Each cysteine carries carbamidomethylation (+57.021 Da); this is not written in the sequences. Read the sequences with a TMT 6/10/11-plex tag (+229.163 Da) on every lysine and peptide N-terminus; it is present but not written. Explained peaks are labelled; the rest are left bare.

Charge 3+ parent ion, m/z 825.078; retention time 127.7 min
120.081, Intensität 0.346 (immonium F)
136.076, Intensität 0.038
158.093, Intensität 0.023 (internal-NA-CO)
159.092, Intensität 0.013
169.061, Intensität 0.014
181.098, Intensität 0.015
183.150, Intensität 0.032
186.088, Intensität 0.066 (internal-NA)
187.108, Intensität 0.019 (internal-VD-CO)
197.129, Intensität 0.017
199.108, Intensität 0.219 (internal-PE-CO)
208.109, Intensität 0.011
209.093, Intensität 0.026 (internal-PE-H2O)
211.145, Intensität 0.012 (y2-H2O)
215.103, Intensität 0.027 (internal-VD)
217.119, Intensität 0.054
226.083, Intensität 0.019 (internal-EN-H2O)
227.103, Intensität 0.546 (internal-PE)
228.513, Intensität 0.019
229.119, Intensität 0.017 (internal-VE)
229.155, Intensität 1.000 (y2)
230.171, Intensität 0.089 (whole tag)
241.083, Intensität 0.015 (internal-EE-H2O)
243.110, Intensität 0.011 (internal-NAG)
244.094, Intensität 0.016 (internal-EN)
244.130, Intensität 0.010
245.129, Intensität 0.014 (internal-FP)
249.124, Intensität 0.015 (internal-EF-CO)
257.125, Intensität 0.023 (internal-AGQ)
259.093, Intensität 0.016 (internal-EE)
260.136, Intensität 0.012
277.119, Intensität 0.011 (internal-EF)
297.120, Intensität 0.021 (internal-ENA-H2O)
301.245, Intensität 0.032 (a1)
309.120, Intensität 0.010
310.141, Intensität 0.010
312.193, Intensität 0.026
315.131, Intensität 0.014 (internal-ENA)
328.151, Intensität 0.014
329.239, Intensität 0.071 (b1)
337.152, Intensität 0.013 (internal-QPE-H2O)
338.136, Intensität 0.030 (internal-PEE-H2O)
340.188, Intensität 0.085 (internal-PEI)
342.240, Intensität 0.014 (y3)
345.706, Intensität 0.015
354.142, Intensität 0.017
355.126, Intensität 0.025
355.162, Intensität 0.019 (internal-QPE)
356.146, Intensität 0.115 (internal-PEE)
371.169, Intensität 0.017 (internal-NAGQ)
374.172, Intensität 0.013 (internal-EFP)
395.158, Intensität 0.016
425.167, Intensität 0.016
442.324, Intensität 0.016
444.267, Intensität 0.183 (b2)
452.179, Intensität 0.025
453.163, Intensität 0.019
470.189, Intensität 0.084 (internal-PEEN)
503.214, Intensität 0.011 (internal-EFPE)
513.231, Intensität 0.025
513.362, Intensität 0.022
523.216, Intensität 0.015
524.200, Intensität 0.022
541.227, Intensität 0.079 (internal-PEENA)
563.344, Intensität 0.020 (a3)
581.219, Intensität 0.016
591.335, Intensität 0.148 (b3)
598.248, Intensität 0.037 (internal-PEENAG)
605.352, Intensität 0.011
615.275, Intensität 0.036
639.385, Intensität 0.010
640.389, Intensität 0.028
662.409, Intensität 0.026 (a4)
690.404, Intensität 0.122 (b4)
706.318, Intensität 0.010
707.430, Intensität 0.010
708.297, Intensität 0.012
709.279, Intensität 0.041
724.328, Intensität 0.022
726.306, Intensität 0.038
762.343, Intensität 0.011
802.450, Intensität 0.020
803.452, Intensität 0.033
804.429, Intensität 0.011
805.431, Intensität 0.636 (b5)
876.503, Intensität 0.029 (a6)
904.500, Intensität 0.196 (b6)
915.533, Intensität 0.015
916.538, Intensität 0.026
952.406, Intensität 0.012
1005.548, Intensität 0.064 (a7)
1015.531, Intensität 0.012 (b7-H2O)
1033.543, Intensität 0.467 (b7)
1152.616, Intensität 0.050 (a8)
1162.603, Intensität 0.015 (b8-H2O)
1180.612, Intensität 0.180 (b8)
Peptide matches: {"VDFVDVEFPEENAGQPEIPL": "firm"}
Molecular formula: C110[13C]4H170N23[15N]O37 | Calculated monoisotopic mass: 2472.2263 Da | Bonds covered: 10 of 19 | Taxon: Saccharomyces cerevisiae | Precursor neutral mass: 2472.212 Da | Peptide ends: one end was not made by the enzyme

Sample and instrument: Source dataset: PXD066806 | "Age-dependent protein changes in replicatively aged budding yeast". Origin (species): Saccharomyces cerevisiae. Sample conditions: strain: BY4743 (diploid); material: isolated nuclei. Digested with trypsin. Instrument used: Q Exactive.